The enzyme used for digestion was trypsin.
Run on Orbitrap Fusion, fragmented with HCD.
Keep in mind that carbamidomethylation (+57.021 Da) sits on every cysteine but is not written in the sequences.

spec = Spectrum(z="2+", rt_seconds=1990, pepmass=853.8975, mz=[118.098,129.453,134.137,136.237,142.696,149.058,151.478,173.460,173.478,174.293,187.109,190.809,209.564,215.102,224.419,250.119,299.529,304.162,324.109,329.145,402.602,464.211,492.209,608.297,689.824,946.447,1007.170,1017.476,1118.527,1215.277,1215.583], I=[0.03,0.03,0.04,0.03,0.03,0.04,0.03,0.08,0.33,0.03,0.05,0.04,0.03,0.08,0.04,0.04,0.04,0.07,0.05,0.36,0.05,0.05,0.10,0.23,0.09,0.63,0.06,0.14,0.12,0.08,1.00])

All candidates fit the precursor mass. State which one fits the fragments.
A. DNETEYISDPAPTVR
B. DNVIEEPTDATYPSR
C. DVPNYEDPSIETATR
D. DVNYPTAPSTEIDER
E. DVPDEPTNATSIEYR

The peptide is DVNYPTAPSTEIDER (D).

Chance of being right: 99%
Fragment matches: y2 304.16, y8 946.45, y9 1017.48, y10 1118.53, y11 1215.58, y11++ 608.30, y12++ 689.82, b2 215.10, b3 329.15, b4 492.21, a2 187.11, a4 464.21